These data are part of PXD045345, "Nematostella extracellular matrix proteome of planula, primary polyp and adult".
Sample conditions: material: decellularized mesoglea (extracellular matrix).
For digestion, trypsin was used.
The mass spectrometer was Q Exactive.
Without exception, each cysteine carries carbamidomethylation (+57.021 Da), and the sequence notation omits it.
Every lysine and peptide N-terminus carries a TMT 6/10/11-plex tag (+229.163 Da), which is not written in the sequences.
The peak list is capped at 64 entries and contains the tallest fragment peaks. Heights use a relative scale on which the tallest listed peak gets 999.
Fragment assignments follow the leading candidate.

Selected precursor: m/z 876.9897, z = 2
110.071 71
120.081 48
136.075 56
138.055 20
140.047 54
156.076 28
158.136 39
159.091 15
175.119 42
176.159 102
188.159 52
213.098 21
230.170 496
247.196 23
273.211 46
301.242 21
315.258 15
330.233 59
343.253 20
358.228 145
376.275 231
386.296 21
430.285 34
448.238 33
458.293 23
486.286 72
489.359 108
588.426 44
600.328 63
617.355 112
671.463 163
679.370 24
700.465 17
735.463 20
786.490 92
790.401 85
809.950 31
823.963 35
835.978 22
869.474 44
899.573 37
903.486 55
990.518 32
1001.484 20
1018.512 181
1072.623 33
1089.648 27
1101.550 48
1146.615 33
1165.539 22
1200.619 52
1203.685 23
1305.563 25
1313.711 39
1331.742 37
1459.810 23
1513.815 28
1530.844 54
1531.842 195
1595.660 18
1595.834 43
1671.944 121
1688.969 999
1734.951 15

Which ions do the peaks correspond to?
imm W 159.091, tag ion 230.170, a1+ 330.233, b1+ 358.228, y1+ 376.275, a2+ 458.293, b2+ 486.286, y2+ 489.359, y3+ 588.426, b3+ 600.328, y4-CH4SO+ 671.463, y4+ 735.463, y5-CH4SO+ 786.490, b4+ 790.401, y6-CH4SO+ 899.573, b5+ 903.486, a6+ 990.518, b6-NH3+ 1001.484, b6+ 1018.512, y7-CH4SO+ 1089.648, b7-CH4SO+ 1101.550, b7+ 1165.539, b8-CH4SO+ 1200.619, y8-CH4SO+ 1203.685, y9-CH4SO+ 1331.742

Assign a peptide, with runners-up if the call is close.
- QQNW[Trp->Kynurenin]IDM[Oxidation]VLK (good, 90%)

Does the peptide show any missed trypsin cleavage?
No missed sites.